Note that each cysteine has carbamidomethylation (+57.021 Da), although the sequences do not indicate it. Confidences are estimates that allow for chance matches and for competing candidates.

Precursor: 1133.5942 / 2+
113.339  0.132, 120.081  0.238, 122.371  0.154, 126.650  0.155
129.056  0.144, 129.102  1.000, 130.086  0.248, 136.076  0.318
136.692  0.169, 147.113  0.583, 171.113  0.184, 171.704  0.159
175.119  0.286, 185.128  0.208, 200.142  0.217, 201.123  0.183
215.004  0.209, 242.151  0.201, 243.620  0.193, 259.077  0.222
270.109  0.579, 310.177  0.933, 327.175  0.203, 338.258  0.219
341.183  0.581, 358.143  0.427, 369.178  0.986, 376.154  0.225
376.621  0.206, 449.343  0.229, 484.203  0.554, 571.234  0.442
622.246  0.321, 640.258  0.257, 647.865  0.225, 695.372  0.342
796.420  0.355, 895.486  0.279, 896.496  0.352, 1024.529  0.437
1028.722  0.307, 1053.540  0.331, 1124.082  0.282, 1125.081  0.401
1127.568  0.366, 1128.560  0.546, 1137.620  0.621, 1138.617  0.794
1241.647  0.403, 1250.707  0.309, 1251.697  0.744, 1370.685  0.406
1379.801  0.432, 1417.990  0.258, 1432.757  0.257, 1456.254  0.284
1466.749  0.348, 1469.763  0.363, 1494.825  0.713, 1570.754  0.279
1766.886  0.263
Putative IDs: no peptide assigned
Measured neutral mass: 2265.174 Da

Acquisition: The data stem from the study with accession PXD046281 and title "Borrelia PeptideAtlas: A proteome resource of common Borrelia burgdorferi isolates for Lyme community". Species: Borreliella burgdorferi.